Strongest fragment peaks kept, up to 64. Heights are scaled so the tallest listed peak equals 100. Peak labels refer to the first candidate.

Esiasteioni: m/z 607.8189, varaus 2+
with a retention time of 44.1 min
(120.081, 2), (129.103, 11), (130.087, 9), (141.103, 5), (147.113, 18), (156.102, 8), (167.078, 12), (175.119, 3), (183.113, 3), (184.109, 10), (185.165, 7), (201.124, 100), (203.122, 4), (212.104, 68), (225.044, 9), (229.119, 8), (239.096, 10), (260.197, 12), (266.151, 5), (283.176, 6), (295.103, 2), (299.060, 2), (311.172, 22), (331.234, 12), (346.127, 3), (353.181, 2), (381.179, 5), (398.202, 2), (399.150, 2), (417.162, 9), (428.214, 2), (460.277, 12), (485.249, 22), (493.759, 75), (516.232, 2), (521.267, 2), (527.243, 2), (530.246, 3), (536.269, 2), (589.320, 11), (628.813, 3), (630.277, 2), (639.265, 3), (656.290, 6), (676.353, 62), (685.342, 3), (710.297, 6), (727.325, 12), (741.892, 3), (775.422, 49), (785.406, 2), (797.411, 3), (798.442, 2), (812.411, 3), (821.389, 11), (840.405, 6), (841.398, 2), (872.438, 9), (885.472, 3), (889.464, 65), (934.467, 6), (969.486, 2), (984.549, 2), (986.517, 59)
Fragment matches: 147.113 -> y1, 260.197 -> y2, 331.234 -> y3, 460.277 -> y4, 589.320 -> y5, 676.353 -> y6, 775.422 -> y7, 889.464 -> y8, 986.517 -> y9, 493.759 -> y9^2+, 229.119 -> b2, 129.103 -> y1-H2O, 130.087 -> y1-NH3, 872.438 -> y8-NH3, 969.486 -> y9-NH3, 485.249 -> y9-NH3^2+, 201.124 -> a2, 184.109 -> internal-PN-CO, 212.104 -> internal-PN, 311.172 -> internal-PNV, 346.127 -> internal-SEE, 398.202 -> internal-PNVS, 417.162 -> internal-SEEA, 527.243 -> internal-PNVSE, 656.290 -> internal-PNVSEE
Peptide: DIPNVSEEALK
Match probability: 0.99
PTMs: none
Calculated monoisotopic mass: 1213.6190 Da
Matched intensity: 80%
Observed mass: 1213.623 Da

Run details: In terms of species, the sample is from Brucella abortus. The sample: strain: 104-M; material: cells. The peptides result from digestion with trypsin. The instrument in this experiment was Q Exactive.